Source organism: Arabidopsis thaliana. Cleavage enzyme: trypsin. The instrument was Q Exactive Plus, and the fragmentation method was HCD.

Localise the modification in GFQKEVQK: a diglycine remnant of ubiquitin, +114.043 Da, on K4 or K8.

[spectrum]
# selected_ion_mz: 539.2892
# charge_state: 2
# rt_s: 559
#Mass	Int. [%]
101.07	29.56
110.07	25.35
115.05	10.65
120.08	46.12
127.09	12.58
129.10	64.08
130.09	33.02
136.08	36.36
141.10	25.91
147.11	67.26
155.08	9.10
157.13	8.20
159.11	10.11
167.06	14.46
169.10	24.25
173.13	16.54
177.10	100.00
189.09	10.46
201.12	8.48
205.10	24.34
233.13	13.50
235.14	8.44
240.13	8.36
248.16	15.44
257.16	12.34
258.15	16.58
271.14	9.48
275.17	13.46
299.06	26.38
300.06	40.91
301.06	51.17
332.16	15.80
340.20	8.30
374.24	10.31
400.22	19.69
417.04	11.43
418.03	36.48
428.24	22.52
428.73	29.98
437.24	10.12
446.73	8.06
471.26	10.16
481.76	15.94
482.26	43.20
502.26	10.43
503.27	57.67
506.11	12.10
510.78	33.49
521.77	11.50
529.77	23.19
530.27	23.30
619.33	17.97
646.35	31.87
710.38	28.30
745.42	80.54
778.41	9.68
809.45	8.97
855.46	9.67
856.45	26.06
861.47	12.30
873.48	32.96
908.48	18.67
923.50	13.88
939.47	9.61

The evidence from y1 at 147.11, y2 at 275.17 and y3 at 374.24 fits K4 and not K8. The answer is K4, corresponding to GFQK(+114.04)EVQK.

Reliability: 99%
Explained peaks: a2 177.10 | y5 745.42 | y1 147.11 | y1-18 129.10 | immonium F 120.08 | y7(2+) 510.78 | y1-17 130.09 | y6 873.48 | y6-17(2+) 428.73 | immonium Q 101.07 | y6-17 856.45 | b2 205.10 | y6-18(2+) 428.24 | y2-17 258.15 | y2 275.17 | y2-18 257.16 | y7-17(2+) 502.26 | y3 374.24 | internal K(+114.04)EV 471.26 | y6(2+) 437.24 | y6-18 855.46